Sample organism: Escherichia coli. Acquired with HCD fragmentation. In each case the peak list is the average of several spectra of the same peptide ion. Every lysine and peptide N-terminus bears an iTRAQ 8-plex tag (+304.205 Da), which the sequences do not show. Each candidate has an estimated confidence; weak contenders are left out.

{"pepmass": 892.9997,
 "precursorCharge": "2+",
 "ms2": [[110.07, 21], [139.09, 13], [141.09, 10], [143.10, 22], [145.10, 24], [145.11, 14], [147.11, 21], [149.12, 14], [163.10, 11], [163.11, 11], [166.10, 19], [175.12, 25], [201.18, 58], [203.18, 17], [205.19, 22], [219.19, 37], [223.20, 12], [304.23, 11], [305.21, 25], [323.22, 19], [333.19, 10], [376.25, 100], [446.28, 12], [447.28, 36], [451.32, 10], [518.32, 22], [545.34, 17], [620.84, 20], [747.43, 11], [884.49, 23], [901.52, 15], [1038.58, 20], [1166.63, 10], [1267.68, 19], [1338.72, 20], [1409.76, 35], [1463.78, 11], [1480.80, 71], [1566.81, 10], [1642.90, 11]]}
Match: AAATQHNLEVLASR
Match probability: 99%
Lower-ranked matches: none
Mods: only the fixed ones; Theoretical neutral mass: 1783.9847 Da; Explained intensity: 50%; Organism: Escherichia coli; Order not shown by the fragments: N7-E9, A12-S13
Annotation: 110.07 -> Imm-H, 175.12 -> y1+, 305.21 -> tag ion, 333.19 -> y3+, 376.25 -> b1+, 446.28 -> y4+, 447.28 -> b2+, 518.32 -> b3+, 545.34 -> y5+, 620.84 -> b9++, 747.43 -> b5+, 884.49 -> b6+, 901.52 -> y8+, 1038.58 -> y9+, 1166.63 -> y10+, 1267.68 -> y11+, 1338.72 -> y12+, 1409.76 -> y13+